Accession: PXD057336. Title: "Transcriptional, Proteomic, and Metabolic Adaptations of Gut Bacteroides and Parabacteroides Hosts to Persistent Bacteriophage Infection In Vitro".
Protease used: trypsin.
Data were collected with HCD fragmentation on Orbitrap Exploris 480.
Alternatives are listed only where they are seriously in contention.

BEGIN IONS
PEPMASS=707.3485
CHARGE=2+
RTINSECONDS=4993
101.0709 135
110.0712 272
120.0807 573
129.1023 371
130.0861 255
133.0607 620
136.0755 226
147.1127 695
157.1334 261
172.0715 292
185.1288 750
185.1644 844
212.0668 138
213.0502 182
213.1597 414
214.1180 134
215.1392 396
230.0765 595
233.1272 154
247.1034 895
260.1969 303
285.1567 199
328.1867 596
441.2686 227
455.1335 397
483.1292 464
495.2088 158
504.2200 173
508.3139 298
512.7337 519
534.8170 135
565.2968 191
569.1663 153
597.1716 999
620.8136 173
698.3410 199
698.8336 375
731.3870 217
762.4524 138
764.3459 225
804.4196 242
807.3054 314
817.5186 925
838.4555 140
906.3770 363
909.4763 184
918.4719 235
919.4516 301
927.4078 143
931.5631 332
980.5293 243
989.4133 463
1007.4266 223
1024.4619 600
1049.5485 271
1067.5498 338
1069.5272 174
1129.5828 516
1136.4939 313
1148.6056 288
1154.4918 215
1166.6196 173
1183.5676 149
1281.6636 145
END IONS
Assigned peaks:
ion	m/z
y1 +K	147.1127
y2 +I	260.1969
y4 +TF	508.3139
y7 +PIV	817.5186
y8 +N	931.5631
y9²⁺ +H	534.8170
b4	483.1292
b5 +N	597.1716
b7 +PI	807.3054
b8 +V	906.3770
b9 +T	1007.4266
b9²⁺	504.2200
b10 +F	1154.4918
y1-H2O	129.1023
y1-NH3	130.0861
y10-NH3	1166.6196
b9-H2O	989.4133
b9-H2O²⁺	495.2088
b10-H2O	1136.4939
a4	455.1335
parent-H2O²⁺	698.3410
parent-NH3²⁺	698.8336
immonium H	110.0712
immonium F	120.0807
Rank 1: C[Pyro-carbamidomethyl]SDHNPIVTFIK 70%; anything else 30%
Neutral mass: 1412.682 Da